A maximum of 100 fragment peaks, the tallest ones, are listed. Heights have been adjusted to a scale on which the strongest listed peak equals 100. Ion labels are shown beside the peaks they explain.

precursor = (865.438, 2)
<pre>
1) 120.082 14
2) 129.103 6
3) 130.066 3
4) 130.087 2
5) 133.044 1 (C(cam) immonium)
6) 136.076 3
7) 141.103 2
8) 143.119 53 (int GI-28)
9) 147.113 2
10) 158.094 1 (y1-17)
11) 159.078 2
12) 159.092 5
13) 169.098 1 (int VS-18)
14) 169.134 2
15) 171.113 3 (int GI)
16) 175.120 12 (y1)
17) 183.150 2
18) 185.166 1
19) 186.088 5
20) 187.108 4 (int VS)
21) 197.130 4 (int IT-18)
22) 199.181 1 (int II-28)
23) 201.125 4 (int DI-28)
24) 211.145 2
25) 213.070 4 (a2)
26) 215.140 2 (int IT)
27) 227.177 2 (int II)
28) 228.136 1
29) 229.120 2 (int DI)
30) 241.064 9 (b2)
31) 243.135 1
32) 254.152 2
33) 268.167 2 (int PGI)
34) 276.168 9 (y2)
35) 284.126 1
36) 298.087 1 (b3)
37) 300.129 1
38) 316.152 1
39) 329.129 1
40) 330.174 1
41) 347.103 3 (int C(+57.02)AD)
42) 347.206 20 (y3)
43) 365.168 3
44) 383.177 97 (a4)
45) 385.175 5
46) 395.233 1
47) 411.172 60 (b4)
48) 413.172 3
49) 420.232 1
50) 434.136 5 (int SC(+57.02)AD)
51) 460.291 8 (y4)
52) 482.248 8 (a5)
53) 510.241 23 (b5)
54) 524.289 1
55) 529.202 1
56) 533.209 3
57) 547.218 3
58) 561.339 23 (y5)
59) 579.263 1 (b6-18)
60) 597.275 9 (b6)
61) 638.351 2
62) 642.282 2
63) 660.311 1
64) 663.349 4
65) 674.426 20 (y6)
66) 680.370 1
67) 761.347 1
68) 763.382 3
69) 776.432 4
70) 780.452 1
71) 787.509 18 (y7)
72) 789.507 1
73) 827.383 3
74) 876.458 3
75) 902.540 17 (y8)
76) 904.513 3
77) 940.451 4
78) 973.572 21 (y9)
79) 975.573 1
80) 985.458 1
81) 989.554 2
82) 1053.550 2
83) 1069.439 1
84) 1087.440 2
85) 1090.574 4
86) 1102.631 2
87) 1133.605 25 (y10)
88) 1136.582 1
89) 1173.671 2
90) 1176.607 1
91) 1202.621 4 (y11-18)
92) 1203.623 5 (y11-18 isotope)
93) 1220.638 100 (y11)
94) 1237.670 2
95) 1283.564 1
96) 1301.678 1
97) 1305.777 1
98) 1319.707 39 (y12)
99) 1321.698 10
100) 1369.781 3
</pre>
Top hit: C(+39.99)PGIVSC(+57.02)ADIITLATR 0.75

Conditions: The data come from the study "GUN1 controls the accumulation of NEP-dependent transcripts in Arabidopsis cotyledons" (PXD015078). Sample: Arabidopsis thaliana. Sample details: strain: Col-0; genotype: wild type; material: seedlings (cotyledons); treatment: lincomycin; time: 6 days after sowing; extract: soluble protein fraction. Peptides were generated by digestion with trypsin. The instrument was Q Exactive.